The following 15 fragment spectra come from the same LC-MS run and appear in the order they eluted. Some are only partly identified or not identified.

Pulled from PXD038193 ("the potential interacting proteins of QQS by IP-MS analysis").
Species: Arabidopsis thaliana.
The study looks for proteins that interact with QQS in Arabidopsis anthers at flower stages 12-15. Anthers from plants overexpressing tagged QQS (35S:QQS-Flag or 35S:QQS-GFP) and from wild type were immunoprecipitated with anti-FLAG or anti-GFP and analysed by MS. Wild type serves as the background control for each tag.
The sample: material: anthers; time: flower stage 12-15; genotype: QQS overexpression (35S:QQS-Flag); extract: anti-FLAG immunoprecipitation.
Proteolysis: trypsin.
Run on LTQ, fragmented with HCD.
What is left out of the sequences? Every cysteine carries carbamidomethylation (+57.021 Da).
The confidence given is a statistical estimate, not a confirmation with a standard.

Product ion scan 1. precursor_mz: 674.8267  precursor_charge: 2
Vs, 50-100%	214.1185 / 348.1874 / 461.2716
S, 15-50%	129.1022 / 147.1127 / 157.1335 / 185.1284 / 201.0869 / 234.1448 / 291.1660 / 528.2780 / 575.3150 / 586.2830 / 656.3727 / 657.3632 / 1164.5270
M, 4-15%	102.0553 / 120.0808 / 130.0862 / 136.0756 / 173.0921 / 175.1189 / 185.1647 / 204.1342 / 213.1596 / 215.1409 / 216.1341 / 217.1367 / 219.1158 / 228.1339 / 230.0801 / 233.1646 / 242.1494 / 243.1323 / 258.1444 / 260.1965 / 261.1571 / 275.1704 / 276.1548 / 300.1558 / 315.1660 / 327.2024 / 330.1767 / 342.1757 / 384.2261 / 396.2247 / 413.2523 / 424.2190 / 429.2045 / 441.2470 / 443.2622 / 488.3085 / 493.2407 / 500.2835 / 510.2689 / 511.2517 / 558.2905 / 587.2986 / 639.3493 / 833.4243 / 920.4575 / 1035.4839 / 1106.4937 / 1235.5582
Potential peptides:
* LAEDSSEEEVLK (confident, 99%)
Modifications: none; Explained intensity: 22%; Neutral mass: 1347.639 Da; Order taken from the database: S6-E8, E9-V10
Interpreted peaks:
185.1284	b2
157.1335	a2
147.1127	y1
129.1022	y1-18
1164.5270	y10
1035.4839	y9
920.4575	y8
260.1965	y2
130.0862	y1-17
833.4243	y7
488.3085	y4
1235.5582	y11
102.0553	immonium E

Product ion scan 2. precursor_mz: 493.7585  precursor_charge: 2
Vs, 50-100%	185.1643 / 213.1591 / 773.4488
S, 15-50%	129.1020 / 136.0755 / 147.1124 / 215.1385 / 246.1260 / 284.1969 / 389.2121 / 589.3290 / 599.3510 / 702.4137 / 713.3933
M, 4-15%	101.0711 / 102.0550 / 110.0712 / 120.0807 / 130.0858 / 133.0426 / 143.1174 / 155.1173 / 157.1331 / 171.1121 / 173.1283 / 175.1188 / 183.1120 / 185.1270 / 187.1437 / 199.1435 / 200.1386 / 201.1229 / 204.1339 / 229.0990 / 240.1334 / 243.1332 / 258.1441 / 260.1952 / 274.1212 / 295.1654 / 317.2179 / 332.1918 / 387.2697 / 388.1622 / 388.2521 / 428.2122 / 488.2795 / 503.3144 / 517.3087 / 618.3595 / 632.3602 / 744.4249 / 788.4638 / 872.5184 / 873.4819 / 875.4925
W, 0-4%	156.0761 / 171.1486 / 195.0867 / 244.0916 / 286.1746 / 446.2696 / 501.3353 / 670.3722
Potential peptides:
* CLNPDVIR (fairly confident, 90%)
Modifications: only the fixed ones; Explained intensity: 13%; Neutral mass: 985.502 Da; Order taken from the database: C1-L2, P4-D5, V6-I7
Interpreted peaks:
246.1260	a2
599.3510	y5
713.3933	y6
175.1188	y1
133.0426	a1
274.1212	b2
387.2697	y3
388.1622	b3
Likely interfering peptide: LEDQIALGK [z=2] - y1 147.1124, y2 204.1339, b2 243.1332, y3 317.2179, y4 388.2521, y5 501.3353, y7 744.4249

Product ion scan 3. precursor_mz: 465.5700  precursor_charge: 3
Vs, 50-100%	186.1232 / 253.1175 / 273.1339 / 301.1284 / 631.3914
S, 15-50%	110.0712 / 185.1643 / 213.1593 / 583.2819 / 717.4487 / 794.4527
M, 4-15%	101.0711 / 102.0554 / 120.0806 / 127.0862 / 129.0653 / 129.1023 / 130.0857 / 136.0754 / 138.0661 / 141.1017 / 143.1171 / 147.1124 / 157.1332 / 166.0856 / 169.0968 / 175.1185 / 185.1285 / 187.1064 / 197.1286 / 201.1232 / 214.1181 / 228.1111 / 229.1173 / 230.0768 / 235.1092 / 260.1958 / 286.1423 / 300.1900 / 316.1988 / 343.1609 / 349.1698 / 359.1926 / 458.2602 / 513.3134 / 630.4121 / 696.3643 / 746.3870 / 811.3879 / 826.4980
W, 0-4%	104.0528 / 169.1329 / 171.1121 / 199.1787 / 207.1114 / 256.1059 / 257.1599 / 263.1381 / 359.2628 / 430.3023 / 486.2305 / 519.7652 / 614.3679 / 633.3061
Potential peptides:
* GALDGGLDIPHSDK (confident, 99%)
Modifications: none; Explained intensity: 16%; Neutral mass: 1393.688 Da; Order taken from the database: G1-A2, L3-D4, G5-L7, S12-D13
Interpreted peaks:
110.0712	immonium H
583.2819	y5
166.0856	y3-18^2+
147.1124	y1
129.1023	y1-18
811.3879	y7
129.0653	b2
101.0711	a2
349.1698	y3
130.0857	y1-17
696.3643	y6
486.2305	y4
519.7652	y10^2+

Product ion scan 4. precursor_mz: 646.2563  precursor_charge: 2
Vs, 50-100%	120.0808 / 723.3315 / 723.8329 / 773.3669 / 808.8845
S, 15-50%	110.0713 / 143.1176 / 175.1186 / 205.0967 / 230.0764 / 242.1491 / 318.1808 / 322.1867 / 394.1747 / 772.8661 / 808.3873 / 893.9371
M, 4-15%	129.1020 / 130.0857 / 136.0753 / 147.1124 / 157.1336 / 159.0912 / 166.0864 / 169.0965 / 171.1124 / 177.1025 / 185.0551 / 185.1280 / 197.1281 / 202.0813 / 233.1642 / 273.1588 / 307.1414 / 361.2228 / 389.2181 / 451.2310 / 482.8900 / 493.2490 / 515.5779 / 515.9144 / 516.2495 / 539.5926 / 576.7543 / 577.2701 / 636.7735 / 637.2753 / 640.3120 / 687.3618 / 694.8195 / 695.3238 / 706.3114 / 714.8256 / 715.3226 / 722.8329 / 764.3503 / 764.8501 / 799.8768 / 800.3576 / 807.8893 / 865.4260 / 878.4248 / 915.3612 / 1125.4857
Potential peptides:
* DNFDCFVSCK (confident, 99%)
Modifications: only the fixed ones; Explained intensity: 17%; Neutral mass: 1290.498 Da; Order taken from the database: D1-N2, D4-C5
Interpreted peaks:
120.0808	immonium F
394.1747	y3
230.0764	b2
129.1020	y1-18
147.1124	y1
307.1414	y2
915.3612	y7
130.0857	y1-17
640.3120	y5
202.0813	a2
493.2490	y4

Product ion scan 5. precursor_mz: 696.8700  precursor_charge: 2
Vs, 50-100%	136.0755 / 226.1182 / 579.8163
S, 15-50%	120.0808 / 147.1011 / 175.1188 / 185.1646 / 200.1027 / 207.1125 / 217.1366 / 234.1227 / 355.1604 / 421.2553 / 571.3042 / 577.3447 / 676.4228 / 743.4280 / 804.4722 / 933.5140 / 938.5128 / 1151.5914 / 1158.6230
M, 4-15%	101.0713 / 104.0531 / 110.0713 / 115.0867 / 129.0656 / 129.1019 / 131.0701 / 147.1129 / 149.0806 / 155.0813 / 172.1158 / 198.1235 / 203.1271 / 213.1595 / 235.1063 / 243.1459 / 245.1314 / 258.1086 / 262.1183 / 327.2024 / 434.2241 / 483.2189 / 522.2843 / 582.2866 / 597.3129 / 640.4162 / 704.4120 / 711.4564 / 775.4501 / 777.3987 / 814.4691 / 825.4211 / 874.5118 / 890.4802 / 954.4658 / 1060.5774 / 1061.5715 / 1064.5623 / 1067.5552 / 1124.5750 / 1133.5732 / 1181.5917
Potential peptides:
* AYPQEQVGVFVR (confident, 99%)
Modifications: none; Explained intensity: 52%; Neutral mass: 1391.725 Da; Order taken from the database: A1-Y2, Q6-V7, G8-V9, F10-V11
Interpreted peaks:
579.8163	y10^2+
226.1182	internal-PQ
136.0755	immonium Y
933.5140	y8
207.1125	a2
577.3447	y5
1158.6230	y10
355.1604	internal-PQE
175.1188	y1
571.3042	y10-17^2+
804.4722	y7
120.0808	immonium F
421.2553	y3
1061.5715	y9
483.2189	internal-PQEQ
198.1235	internal-PQ-28
522.2843	y9-18^2+
235.1063	b2
258.1086	internal-QE
101.0713	immonium Q
582.2866	internal-PQEQV
954.4658	b9-18

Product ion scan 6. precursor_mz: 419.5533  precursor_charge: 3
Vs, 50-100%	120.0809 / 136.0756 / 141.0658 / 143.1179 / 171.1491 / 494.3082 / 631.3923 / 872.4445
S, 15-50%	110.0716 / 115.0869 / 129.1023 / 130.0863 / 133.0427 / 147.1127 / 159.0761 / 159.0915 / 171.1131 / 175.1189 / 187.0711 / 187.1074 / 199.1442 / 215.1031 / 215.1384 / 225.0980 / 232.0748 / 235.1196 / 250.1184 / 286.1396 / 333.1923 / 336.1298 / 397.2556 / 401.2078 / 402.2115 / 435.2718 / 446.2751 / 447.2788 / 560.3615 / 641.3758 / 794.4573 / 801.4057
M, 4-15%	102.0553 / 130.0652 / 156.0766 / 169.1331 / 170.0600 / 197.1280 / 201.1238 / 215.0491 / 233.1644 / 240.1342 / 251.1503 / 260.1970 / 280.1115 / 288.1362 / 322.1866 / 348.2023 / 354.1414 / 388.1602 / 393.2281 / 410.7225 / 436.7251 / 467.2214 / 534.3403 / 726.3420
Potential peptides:
* ADVVACFPHLK (confident, 99%)
Modifications: only the fixed ones; Explained intensity: 37%; Protein: Uncharacterized protein At2g23090 (At2g23090, O64818); Protein positions: 67-77; Neutral mass: 1255.638 Da; Order taken from the database: A1-D2
Interpreted peaks:
120.0809	immonium F
494.3082	y4
872.4445	y7
147.1127	y1
187.0711	b2
159.0761	a2
129.1023	y1-18
110.0716	immonium H
801.4057	y6
641.3758	y5
130.0863	y1-17
397.2556	y3
133.0427	immonium C(cam)
286.1396	b3
401.2078	y6^2+
260.1970	y2
436.7251	y7^2+
348.2023	internal-PHL

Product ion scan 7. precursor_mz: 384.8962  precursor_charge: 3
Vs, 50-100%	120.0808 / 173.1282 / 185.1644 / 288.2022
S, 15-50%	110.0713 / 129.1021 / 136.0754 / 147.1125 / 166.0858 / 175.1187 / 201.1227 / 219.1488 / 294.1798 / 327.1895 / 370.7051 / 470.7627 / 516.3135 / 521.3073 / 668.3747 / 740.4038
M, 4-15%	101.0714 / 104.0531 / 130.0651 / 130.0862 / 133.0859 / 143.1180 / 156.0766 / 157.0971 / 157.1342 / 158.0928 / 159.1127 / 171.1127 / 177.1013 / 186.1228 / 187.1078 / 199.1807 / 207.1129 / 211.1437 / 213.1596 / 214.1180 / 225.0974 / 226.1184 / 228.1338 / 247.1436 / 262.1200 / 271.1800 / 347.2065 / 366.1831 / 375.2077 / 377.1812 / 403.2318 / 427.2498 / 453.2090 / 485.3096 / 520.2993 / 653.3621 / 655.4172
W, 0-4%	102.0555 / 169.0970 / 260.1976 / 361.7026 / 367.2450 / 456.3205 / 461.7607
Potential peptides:
* LVSLSHLDLR (confident, 99%)
Modifications: none; Explained intensity: 37%; Neutral mass: 1151.667 Da; Order taken from the database: none
Interpreted peaks:
288.2022	y2
185.1644	a2
175.1187	y1
110.0713	immonium H
740.4038	y6
370.7051	y6^2+
327.1895	y5^2+
470.7627	y8^2+
516.3135	y4
213.1596	b2
453.2090	internal-SHLD
403.2318	y3
520.2993	y9^2+
427.2498	y7^2+
158.0928	y1-17
461.7607	y8-18^2+
361.7026	y6-18^2+

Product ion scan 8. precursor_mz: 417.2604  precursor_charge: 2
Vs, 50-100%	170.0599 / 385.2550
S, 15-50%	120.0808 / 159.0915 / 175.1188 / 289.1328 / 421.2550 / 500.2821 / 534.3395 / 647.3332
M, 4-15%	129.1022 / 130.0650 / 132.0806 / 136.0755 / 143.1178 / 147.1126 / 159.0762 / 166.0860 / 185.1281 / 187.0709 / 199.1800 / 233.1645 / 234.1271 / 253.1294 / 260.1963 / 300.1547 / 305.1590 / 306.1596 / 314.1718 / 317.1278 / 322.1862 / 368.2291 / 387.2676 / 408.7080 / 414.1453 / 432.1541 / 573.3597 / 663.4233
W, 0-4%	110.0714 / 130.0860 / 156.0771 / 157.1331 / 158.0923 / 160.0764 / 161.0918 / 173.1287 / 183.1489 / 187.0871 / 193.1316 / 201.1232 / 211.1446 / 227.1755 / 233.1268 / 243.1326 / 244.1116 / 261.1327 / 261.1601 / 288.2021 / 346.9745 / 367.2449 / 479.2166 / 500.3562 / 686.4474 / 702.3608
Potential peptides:
* FLALEIK (fairly confident, 85%)
* other (doubtful, 15%)
Modifications: none; Explained intensity: 15%; Neutral mass: 832.506 Da; Order taken from the database: A3-E5
Interpreted peaks:
120.0808	immonium F
233.1645	a2
573.3597	y5
260.1963	y2
147.1126	y1
129.1022	y1-18
686.4474	y6
130.0860	y1-17
261.1601	b2

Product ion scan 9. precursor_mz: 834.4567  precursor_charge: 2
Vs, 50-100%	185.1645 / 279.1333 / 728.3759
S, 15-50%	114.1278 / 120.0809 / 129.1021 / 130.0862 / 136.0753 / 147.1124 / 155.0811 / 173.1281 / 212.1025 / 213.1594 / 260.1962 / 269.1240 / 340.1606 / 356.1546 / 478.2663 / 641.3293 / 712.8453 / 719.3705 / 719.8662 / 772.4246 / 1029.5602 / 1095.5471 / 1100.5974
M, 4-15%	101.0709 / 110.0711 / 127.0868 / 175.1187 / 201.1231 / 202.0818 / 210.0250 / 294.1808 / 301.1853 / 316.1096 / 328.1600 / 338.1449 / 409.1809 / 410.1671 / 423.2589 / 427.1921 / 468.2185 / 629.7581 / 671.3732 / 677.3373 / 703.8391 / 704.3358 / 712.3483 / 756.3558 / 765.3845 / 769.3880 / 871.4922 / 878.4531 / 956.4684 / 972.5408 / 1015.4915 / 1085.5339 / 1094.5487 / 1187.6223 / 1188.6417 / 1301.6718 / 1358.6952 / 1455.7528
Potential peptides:
* LVPGNSAGTVTTFYLK (confident, 99%)
Modifications: none; Explained intensity: 60%; Neutral mass: 1666.899 Da; Order taken from the database: L1-V2, T12-F13
Interpreted peaks:
728.3759	y14^2+
185.1645	a2
1029.5602	y9
269.1240	internal-PGN
147.1124	y1
213.1594	b2
155.0811	internal-PG
719.8662	y14-17^2+
136.0753	immonium Y
120.0809	immonium F
129.1021	y1-18
356.1546	internal-PGNS
260.1962	y2
1100.5974	y10
719.3705	y14-18^2+
772.4246	y6
130.0862	y1-17
173.1281	internal-TV-28
423.2589	y3
201.1231	internal-TV
427.1921	internal-PGNSA
1455.7528	y14
1187.6223	y11
1358.6952	y13
871.4922	y7
972.5408	y8
202.0818	internal-NS
127.0868	internal-PG-28
671.3732	y5
1301.6718	y12

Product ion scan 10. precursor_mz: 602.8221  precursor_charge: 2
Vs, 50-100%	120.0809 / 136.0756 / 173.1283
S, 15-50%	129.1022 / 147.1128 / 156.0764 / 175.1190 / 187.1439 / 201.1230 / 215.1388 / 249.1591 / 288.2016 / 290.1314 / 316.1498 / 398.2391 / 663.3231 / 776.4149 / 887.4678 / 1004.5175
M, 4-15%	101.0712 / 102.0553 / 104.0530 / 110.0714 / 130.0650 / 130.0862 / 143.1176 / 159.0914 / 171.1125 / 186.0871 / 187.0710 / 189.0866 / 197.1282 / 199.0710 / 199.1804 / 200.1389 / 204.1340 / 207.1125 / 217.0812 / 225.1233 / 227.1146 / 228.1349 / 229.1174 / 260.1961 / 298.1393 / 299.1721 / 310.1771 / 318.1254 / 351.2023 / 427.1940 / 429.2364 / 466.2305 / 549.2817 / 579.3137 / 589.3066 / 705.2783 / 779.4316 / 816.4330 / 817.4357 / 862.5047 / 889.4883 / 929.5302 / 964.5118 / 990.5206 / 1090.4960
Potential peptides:
* SIDILNTLCR (confident, 99%)
Modifications: only the fixed ones; Explained intensity: 32%; Neutral mass: 1203.630 Da; Order taken from the database: S1-I2, T7-C9
Interpreted peaks:
173.1283	a2
201.1230	b2
316.1498	b3
1004.5175	y8
663.3231	y5
776.4149	y6
175.1190	y1
889.4883	y7
298.1393	b3-18
318.1254	y2-17
429.2364	b4
549.2817	y4

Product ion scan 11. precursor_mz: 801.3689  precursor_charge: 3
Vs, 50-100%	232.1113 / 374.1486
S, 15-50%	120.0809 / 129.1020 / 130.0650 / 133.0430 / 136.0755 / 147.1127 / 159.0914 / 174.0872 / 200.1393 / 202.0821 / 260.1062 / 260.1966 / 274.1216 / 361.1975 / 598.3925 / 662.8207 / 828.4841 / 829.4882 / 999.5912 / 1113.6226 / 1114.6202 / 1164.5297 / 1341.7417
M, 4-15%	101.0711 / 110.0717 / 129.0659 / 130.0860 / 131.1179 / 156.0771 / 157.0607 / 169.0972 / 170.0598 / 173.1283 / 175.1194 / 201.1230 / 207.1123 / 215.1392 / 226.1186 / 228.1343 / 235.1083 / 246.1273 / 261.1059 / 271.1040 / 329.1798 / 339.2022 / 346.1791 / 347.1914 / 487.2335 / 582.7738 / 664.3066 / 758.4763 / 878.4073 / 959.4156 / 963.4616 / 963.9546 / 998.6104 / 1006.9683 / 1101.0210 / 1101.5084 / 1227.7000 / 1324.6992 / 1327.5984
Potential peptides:
* NSSTSGLNFFHNGEFESSLAEK (fairly confident, 90%)
Modifications: none; Explained intensity: 19%; Neutral mass: 2401.085 Da; Order taken from the database: N1-S2, S3-T4, G6-L7, N8-L19, A20-E21
Interpreted peaks:
202.0821	b2
120.0809	immonium F
147.1127	y1
174.0872	a2
129.1020	y1-18
110.0717	immonium H
963.9546	y17^2+ M+1
130.0860	y1-17
329.1798	y3-18
1006.9683	y18^2+
347.1914	y3
271.1040	b3-18
878.4073	y15^2+
963.4616	y17^2+
1101.0210	y20^2+
Likely interfering peptide: CVNLDGLTEPQILK [z=2] - b2 260.1062, y2 260.1966, b3 374.1486, b4 487.2335, y5 598.3925, y7 828.4841

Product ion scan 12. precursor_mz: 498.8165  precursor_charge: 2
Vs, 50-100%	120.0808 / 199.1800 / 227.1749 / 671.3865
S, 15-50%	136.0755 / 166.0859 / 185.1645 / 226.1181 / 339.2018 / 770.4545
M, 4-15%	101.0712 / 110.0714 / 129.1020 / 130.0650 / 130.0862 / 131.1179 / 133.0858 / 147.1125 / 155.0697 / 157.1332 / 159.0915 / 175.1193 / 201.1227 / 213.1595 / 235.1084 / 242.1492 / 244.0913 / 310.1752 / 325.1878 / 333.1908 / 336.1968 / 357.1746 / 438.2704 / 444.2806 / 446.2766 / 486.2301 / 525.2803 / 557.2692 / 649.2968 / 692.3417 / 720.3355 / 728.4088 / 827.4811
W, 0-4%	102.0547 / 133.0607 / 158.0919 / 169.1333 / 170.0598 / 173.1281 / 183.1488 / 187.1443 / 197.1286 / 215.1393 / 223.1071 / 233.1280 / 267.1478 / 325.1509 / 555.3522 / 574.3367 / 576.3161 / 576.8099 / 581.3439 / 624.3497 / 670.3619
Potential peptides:
* LIVPQIWK (confident, 99%)
Modifications: none; Explained intensity: 56%; Protein: Phenylalanine--tRNA ligase alpha subunit, cytoplasmic (At4g39280, Q9T034); Protein positions: 155-162; Neutral mass: 995.618 Da; Order taken from the database: none
Interpreted peaks:
199.1800	a2
227.1749	b2
671.3865	y5
770.4545	y6
339.2018	internal-PQI
226.1181	internal-PQ
147.1125	y1
129.1020	y1-18
336.1968	y5^2+
333.1908	y2
446.2766	y3
130.0862	y1-17
242.1492	internal-QI
438.2704	internal-IVPQ
101.0712	immonium Q
525.2803	internal-PQIW
159.0915	immonium W
325.1878	internal-VPQ
169.1333	internal-VP-28
197.1286	internal-VP
574.3367	y4
Likely interfering peptide: VLLQDVVFHPSLK [z=3] - b2 213.1595, y4 444.2806, y5 581.3439, y6 728.4088, y7 827.4811

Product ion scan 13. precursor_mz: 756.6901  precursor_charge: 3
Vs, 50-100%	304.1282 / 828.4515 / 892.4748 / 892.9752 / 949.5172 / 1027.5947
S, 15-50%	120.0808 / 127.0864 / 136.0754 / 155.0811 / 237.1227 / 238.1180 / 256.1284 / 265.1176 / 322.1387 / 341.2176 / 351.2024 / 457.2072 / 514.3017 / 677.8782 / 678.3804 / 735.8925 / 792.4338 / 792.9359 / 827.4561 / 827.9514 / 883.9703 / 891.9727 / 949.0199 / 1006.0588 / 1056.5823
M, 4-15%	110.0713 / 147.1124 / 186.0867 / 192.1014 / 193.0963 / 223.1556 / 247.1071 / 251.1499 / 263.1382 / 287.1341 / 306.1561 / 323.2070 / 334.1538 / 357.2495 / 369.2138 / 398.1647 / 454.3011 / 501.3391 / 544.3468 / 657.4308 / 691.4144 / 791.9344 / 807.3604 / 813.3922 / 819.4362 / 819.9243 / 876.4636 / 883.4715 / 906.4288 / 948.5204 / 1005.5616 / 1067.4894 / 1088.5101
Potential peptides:
* QTGQVEGYGFIEFASHAAAER (tentative, 60%)
* other (tentative, 40%)
Neutral mass: 2267.048 Da
Interpreted peaks:
136.0754	immonium Y
120.0808	immonium F
1067.4894	b10
287.1341	b3
398.1647	b4-17
110.0713	immonium H
813.3922	y15^2+
1088.5101	y10

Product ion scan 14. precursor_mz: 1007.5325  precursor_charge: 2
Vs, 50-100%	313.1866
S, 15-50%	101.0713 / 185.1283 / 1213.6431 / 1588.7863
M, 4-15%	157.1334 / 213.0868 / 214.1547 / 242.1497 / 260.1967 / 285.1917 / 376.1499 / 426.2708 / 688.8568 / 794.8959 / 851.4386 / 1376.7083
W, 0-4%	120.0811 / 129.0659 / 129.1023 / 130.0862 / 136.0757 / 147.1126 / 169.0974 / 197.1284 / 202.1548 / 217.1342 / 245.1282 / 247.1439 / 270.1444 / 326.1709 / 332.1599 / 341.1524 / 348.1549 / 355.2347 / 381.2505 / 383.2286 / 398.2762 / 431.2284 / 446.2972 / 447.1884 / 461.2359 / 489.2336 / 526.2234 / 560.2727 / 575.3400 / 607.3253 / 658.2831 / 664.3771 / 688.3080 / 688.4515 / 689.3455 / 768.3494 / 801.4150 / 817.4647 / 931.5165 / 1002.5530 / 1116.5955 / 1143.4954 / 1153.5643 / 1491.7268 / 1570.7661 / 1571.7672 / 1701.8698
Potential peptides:
* ALQLPDYPNANELESVLK (confident, 99%)
Modifications: none; Explained intensity: 87%; Neutral mass: 2013.050 Da; Order taken from the database: A1-L2, E12-L13, S15-V16
Interpreted peaks:
313.1866	b3
101.0713	immonium Q
1588.7863	y14
185.1283	b2
1213.6431	y11
157.1334	a2
213.0868	internal-PD
426.2708	b4
242.1497	internal-LQ
794.8959	y14^2+
376.1499	internal-PDY
214.1547	internal-LQ-28
1376.7083	y12
851.4386	y15^2+
285.1917	a3
260.1967	y2
688.8568	y12^2+
446.2972	y4
147.1126	y1
398.2762	a4
136.0757	immonium Y
607.3253	y11^2+
931.5165	y8
801.4150	b7
129.1023	y1-18
1002.5530	y9
1571.7672	y14-17
1491.7268	y13
575.3400	y5
1701.8698	y15
326.1709	internal-LPD
1116.5955	y10
1570.7661	y14-18
489.2336	internal-LPDY
130.0862	y1-17
817.4647	y7
658.2831	internal-PDYPNA
355.2347	internal-LQL
526.2234	internal-PNANE

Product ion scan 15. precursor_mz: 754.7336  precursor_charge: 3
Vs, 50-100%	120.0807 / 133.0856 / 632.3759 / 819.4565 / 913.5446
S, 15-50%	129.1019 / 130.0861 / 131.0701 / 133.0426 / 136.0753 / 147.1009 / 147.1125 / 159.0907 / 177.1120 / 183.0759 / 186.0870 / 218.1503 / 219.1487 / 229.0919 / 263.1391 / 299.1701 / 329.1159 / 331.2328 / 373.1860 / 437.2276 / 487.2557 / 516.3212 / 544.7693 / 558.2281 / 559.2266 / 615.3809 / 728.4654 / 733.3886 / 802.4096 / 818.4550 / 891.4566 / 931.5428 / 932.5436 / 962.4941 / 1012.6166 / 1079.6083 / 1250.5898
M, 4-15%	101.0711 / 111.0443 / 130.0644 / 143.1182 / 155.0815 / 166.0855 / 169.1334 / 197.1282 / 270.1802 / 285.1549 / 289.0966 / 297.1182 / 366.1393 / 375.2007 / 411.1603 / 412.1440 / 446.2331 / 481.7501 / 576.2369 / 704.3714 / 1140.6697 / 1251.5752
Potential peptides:
* KGDSVFVSAACGAVGQLVGQLAK (confident, 99%)
Modifications: only the fixed ones; Explained intensity: 45%; Neutral mass: 2261.179 Da; Order taken from the database: K1-V5, F6-V7, S8-A9, G12-A13, G15-Q16, G19-Q20
Interpreted peaks:
120.0807	immonium F
913.5446	y9
516.3212	y5
147.1125	y1
615.3809	y6
129.1019	y1-18
1012.6166	y10
437.2276	b9-18^2+
133.0426	immonium C(cam)
728.4654	y7
733.3886	b7
1250.5898	b13
130.0861	y1-17
218.1503	y2
891.4566	b9
299.1701	internal-GQL
962.4941	b10
802.4096	b8-18
331.2328	y3
487.2557	b5
101.0711	immonium Q
289.0966	internal-ACG
285.1549	internal-VGQ
481.7501	b10^2+
446.2331	b9^2+
1140.6697	y12
270.1802	internal-LVG
Likely interfering peptide: EANNFLWPFQLK [z=2] - b5 576.2369, y5 632.3759, y6 818.4550, y7 931.5428